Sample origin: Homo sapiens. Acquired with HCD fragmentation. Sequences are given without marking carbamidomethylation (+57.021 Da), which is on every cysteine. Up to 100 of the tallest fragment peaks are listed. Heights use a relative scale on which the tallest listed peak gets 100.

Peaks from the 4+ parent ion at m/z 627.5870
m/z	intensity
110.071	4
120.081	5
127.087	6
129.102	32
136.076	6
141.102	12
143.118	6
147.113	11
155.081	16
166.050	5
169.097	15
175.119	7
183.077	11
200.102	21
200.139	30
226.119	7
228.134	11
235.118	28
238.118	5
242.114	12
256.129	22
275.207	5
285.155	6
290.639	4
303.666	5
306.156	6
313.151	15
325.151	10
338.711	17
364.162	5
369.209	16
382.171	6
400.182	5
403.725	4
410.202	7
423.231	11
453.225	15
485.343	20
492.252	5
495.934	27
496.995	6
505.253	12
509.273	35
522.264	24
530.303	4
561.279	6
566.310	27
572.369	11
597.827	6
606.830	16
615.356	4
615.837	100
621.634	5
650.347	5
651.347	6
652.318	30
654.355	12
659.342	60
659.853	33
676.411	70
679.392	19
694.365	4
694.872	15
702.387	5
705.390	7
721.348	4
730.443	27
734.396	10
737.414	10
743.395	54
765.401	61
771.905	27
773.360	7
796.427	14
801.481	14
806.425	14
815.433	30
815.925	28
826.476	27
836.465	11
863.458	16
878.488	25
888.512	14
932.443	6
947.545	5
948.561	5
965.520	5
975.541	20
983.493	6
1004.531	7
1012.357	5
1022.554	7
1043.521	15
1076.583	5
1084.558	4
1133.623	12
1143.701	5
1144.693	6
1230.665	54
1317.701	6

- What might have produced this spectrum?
  AQPHAFLLSGPASPGTSSAASSPLKK 99%

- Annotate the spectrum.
  imm. H = 110.071; imm. F = 120.081; internal GP-CO = 127.087; y1-H2O+ = 129.102; internal PA-CO = 141.102; y1+ = 147.113; internal GP = 155.081; internal PA = 169.097; b2-NH3+ = 183.077; b2+ = 200.102; internal QP = 226.119; internal PH = 235.118; internal PAS-H2O = 238.118; internal SGP = 242.114; internal PAS = 256.129; y2+ = 275.207; internal PHA = 306.156; internal SGPA = 313.151; internal PASPG = 410.202; internal PHAF = 453.225; y4+ = 485.343; y16+++ = 495.934; b5+ = 505.253; internal PHAFL = 566.310; y5+ = 572.369; y13-H2O++ = 606.830; y13++ = 615.837; y14-H2O++ = 650.347; b6+ = 652.318; y14++ = 659.342; internal PHAFLL = 679.392; y15++ = 694.872; y7+ = 730.443; y16-H2O++ = 734.396; y16++ = 743.395; b7+ = 765.401; y17++ = 771.905; y8+ = 801.481; y18-H2O++ = 806.425; y18++ = 815.433; y19-NH3++ = 863.458; b8+ = 878.488; y9+ = 888.512; b9+ = 965.520; y10+ = 975.541; b10-H2O+ = 1004.531; b10+ = 1022.554; y11+ = 1076.583; y12+ = 1133.623; y13+ = 1230.665; y14+ = 1317.701

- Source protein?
  Akirin-2 (AKIRIN2, Q53H80), residues 113 to 138.

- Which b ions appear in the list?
  b2, b5, b6, b7, b8, b9 and b10.

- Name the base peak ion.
  m/z 615.837 is y13++: the last 13 residues (PGTSSAASSPLKK), charge 2+.